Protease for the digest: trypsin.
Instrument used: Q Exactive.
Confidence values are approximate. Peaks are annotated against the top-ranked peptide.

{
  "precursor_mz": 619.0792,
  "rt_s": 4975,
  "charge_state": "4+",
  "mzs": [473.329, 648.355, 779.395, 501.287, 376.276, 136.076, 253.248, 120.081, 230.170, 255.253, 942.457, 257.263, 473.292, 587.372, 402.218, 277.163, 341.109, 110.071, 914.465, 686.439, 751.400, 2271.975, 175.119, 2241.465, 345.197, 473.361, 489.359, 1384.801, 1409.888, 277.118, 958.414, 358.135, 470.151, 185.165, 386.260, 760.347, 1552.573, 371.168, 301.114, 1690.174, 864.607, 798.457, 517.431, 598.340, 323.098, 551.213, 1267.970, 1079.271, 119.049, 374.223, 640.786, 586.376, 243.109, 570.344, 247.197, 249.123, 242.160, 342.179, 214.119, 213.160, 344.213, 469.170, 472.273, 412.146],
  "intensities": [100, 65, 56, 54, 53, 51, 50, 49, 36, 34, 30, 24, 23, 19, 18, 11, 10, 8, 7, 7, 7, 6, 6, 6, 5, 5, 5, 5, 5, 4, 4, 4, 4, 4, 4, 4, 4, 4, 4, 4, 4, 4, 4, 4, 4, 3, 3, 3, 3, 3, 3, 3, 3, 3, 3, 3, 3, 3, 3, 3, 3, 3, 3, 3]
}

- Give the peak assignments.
  120.081: imm. F
136.076: imm. Y
185.165: VI-CO internal
213.160: VI internal
214.119: VN internal
230.170: intact tag
243.109: NAG internal
249.123: FE-CO internal
277.118: FE internal
301.114: DNA internal
342.179: NAGV internal
345.197: b1
358.135: DNAG internal
374.223: a2
376.276: y1
402.218: b2
473.292: a3
473.329: y2
501.287: b3
570.344: y3-NH3
587.372: y3
648.355: b4
686.439: y4
751.400: a5
779.395: b5
914.465: a6
942.457: b6

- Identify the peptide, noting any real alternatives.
  [+229.1629]-DGVFMYFEDNAGVIVNPK[+229.1629]
Posterior probability: 99%

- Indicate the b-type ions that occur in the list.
  b1, b2, b3, b4, b5 and b6.

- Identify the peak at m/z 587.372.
  The ion y3 gives the peak at m/z 587.372; it corresponds to the last 3 residues (NPK), charge 1+.

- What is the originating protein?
  60S ribosomal protein L23A (KIW84_031938, A0A9D4W3X7, Pisum sativum), residues 92 to 109.

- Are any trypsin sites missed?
  The peptide contains none.